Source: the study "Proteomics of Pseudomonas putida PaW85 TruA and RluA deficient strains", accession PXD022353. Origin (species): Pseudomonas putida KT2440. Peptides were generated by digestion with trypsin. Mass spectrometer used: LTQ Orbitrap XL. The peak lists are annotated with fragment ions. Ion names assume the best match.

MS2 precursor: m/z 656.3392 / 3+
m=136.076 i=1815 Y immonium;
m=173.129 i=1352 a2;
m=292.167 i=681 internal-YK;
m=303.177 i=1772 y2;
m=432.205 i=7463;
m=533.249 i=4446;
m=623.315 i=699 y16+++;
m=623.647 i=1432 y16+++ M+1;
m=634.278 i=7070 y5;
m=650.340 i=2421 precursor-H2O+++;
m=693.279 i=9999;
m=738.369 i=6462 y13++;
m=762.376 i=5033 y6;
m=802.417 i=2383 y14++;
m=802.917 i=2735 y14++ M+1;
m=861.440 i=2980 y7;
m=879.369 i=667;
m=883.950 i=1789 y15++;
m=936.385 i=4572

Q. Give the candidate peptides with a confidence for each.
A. VTYKSEGVEIVKSDEQR - 0.90